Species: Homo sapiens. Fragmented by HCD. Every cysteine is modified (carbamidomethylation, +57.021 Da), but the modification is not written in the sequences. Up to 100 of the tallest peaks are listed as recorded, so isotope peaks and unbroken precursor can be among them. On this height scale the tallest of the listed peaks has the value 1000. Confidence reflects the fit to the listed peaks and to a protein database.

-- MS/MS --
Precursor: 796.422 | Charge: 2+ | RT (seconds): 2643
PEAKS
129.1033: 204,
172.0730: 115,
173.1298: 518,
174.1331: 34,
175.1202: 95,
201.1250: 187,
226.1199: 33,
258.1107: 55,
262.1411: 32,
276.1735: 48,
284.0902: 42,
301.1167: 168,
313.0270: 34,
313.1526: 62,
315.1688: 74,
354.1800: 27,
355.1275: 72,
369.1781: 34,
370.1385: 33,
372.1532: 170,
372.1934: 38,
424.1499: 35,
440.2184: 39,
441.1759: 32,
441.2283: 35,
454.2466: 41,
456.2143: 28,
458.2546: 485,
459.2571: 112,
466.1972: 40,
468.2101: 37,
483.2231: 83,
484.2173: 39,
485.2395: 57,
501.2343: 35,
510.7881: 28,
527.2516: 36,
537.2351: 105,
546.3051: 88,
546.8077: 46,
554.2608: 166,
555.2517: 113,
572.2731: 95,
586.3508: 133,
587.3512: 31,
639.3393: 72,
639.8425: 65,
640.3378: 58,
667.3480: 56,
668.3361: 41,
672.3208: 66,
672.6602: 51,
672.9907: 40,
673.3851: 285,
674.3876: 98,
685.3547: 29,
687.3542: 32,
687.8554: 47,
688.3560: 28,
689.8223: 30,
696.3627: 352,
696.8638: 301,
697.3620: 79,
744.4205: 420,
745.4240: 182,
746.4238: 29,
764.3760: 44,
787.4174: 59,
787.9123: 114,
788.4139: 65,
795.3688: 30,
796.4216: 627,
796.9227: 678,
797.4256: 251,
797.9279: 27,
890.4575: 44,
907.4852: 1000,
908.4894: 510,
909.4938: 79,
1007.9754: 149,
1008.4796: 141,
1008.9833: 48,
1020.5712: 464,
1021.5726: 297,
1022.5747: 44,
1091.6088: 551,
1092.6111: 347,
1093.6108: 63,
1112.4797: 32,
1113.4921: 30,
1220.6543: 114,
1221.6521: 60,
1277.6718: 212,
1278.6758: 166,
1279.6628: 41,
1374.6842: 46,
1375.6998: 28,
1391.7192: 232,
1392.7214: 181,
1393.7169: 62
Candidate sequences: {"SINGEAIYASKPWR": "near certain, 99%"}
Calculated monoisotopic mass: 1590.8154 Da; Explained intensity: 85%; Bonds covered: 11 of 13; Source protein: Tissue alpha-L-fucosidase (FUCA1, P04066); Protein's organism: Homo sapiens
Assignments:
mz,ion
172.0730,internal-NG
173.1298,a2
174.1331,a2 M+1
175.1202,y1
201.1250,b2
258.1107,internal-GEA
301.1167,internal-NGE
315.1688,b3
354.1800,b4-H2O
372.1532,internal-NGEA
372.1934,b4
441.2283,y3-NH3
454.2466,y7++
458.2546,y3
459.2571,y3 M+1
483.2231,b5-H2O
501.2343,b5
510.7881,y8++
546.3051,y9++
546.8077,y9++ M+1
554.2608,b6-H2O
572.2731,b6
586.3508,y4
587.3512,y4 M+1
639.3393,y11++
639.8425,y11++ M+1
667.3480,b7-H2O
668.3361,b7-NH3
673.3851,y5
674.3876,y5 M+1
685.3547,b7
687.3542,y12-H2O++
687.8554,y12-NH3++
688.3560,y12-NH3++ M+1
696.3627,y12++
696.8638,y12++ M+1
697.3620,y12++ M+2
744.4205,y6
745.4240,y6 M+1
746.4238,y6 M+2
787.4174,prec-H2O++
787.9123,prec-NH3++
788.4139,prec-NH3++ M+1
796.4216,prec++
796.9227,prec++ M+1
797.4256,prec++ M+2
797.9279,prec++ M+3
890.4575,y7-NH3
907.4852,y7
908.4894,y7 M+1
909.4938,y7 M+2
1020.5712,y8
1021.5726,y8 M+1
1022.5747,y8 M+2
1091.6088,y9
1092.6111,y9 M+1
1093.6108,y9 M+2
1220.6543,y10
1221.6521,y10 M+1
1277.6718,y11
1278.6758,y11 M+1
1374.6842,y12-NH3
1391.7192,y12
1392.7214,y12 M+1
1393.7169,y12 M+2